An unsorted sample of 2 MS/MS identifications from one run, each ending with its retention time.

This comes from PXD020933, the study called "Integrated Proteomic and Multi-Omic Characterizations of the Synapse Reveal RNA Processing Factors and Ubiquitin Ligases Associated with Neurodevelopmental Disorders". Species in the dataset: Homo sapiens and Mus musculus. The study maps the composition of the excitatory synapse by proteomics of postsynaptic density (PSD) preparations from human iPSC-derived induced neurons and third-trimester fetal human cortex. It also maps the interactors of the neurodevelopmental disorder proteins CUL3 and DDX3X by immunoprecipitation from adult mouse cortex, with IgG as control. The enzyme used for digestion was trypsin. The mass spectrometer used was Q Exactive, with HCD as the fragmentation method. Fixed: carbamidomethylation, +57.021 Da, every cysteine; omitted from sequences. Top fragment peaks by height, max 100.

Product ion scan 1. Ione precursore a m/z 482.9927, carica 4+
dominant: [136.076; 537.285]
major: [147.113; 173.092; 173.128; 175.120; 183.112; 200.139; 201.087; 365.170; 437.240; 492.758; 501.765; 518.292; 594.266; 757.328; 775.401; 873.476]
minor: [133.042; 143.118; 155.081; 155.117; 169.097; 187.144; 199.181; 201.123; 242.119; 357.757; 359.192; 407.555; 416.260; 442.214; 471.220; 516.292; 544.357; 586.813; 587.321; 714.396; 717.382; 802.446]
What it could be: {"AQHEQYVAEAEEKLQR": 0.99}
Peak identities: 175.120 y1 | 416.260 y3 | 544.357 y4 | 802.446 y6 | 873.476 y7 | 437.240 y7^2 | 501.765 y8^2 | 537.285 y9^2 | 586.813 y10^2 | 594.266 b5 | 757.328 b6 | 492.758 y8-H2O^2 | 173.092 internal-AE-CO | 201.087 internal-AE | 136.076 immonium Y
Elution time: 39.8 minutes

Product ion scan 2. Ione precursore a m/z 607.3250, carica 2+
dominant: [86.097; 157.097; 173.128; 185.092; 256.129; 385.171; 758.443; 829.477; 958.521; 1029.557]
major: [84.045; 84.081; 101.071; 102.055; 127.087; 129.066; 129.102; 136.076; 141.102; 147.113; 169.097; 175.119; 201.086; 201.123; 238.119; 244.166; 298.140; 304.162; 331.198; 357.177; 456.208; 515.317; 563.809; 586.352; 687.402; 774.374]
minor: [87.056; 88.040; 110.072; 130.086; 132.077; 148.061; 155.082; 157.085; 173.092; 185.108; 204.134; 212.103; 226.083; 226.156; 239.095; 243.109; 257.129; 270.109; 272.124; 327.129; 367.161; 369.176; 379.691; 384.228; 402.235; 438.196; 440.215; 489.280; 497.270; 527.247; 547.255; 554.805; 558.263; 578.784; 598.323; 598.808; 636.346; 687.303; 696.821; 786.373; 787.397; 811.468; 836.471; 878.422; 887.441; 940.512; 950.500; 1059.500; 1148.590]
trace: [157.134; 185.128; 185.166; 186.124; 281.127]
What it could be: {"SPAEAKSPAEVK": 0.99}
Peak identities: 147.113 y1 | 758.443 y7 | 829.477 y8 | 958.521 y9 | 1029.557 y10 | 563.809 y11^2 | 185.092 b2 | 256.129 b3 | 385.171 b4 | 456.208 b5 | 129.102 y1-H2O | 130.086 y1-NH3 | 811.468 y8-H2O | 940.512 y9-H2O | 554.805 y11-H2O^2 | 238.119 b3-H2O | 367.161 b4-H2O | 438.196 b5-H2O | 157.097 a2 | 357.177 a4 | 598.323 precursor-H2O^2 | 598.808 precursor-NH3^2 | 141.102 internal-PA-CO | 169.097 internal-PA | 173.092 internal-AE-CO | 201.086 internal-AE | 272.124 internal-AEA | 298.140 internal-PAE | 369.176 internal-PAEA | 497.270 internal-PAEAK | 84.045 immonium E-H2O | 84.081 immonium K-NH3 | 102.055 immonium E
Elution time: 34.8 minutes